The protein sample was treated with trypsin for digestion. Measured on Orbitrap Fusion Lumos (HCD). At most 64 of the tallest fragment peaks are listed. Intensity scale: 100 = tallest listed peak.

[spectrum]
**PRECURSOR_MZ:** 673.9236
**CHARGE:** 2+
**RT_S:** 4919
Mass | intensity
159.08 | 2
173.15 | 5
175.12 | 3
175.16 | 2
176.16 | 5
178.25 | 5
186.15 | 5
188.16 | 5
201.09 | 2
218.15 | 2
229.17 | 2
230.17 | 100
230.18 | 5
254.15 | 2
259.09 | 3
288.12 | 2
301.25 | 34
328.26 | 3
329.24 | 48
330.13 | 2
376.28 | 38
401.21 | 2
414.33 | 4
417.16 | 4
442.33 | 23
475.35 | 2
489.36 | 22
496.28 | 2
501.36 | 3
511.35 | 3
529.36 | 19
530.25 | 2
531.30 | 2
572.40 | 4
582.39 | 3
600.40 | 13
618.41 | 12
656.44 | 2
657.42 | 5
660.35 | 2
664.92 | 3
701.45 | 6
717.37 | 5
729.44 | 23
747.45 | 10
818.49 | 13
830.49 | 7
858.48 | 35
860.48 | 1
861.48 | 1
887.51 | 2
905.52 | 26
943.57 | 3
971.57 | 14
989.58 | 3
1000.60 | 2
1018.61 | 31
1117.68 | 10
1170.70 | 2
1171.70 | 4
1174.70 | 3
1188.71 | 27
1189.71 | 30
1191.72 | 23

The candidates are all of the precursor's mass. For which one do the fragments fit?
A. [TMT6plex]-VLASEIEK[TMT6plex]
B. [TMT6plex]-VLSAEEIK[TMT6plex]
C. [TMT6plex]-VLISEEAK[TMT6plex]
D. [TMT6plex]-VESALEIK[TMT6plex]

Answer: B ([TMT6plex]-VLSAEEIK[TMT6plex]).

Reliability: 99%
What each peak is: y1 376.28, y2 489.36, y3 618.41, y4 747.45, y5 818.49, y6 905.52, y7 1018.61, b1 329.24, b2 442.33, b3 529.36, b4 600.40, b5 729.44, b6 858.48, b7 971.57, y6-H2O 887.51, y7-H2O 1000.60, b3-H2O 511.35, b4-H2O 582.39, a1 301.25, a2 414.33, a3 501.36, a4 572.40, a5 701.45, a6 830.49, a7 943.57, precursor-H2O++ 664.92, internal-SA 159.08, internal-AE 201.09, internal-EE 259.09, internal-SAE 288.12, internal-AEE 330.13, internal-LSAE 401.21, internal-SAEE 417.16, tag ion 230.17